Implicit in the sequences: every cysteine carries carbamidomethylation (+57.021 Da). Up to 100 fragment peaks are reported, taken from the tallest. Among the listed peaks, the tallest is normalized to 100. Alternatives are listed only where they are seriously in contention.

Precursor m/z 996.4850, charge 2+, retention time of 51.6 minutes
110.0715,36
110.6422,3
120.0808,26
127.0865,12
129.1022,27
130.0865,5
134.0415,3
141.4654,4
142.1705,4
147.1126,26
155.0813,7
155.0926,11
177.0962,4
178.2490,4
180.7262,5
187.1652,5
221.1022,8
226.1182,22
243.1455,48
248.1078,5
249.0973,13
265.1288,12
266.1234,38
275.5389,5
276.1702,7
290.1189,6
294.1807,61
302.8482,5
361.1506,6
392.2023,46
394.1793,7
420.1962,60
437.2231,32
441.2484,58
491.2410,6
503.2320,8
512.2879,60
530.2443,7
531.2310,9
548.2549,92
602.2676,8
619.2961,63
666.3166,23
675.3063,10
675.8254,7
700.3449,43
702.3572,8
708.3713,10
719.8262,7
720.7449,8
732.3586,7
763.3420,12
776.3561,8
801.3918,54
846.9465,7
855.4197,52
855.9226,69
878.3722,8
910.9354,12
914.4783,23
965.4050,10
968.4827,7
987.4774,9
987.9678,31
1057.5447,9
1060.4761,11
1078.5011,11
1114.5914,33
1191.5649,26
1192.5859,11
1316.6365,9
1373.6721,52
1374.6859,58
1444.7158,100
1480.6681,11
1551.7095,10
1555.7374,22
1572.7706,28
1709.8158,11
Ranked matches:
1. GPQHQAGSDSLLTGMAFFK [99%]
Monoisotopic mass: 1990.9571 Da
Precursor error: -0.8 ppm
Bonds covered: 16 of 18
Protein match: CCR4-NOT transcription complex subunit 7 (CNOT7, Q9UIV1)
Taxon: Homo sapiens
Residues the ladder does not order: G1-P2, G14-M15
Peak labels: 110.07: imm H | 120.08: imm F | 127.09: a2 | 129.10: y1-H2O | 130.09: y1-NH3 | 147.11: y1 | 155.08: b2 | 226.12: int. PQ | 265.13: b3-H2O | 266.12: int. QH | 276.17: y2-H2O | 294.18: y2 | 361.15: int. TGMA | 392.20: a4 | 394.18: int. QHQ | 420.20: b4 | 441.25: y3 | 512.29: y4 | 530.24: b5-H2O | 531.23: b5-NH3 | 548.25: b5 | 602.27: b6-NH3 | 619.30: b6 | 666.32: b14-H2O^2 | 700.34: y6 | 763.34: b8 | 776.36: b16^2 | 801.39: y7 | 855.42: y16^2 | 855.92: y16^2 isotope | 878.37: b9 | 910.94: y17-NH3^2 | 914.48: y8 | 965.41: b10 | 987.48: prec-H2O^2 | 987.97: prec-NH3^2 | 1060.48: b11-H2O | 1078.50: b11 | 1114.59: y10 | 1191.56: b12 | 1316.64: y12 | 1373.67: y13 | 1374.69: y13 isotope | 1444.72: y14 | 1480.67: b15 | 1551.71: b16 | 1555.74: y15-NH3 | 1572.77: y15 | 1709.82: y16

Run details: Taxon: Homo sapiens. Dissociation method: HCD.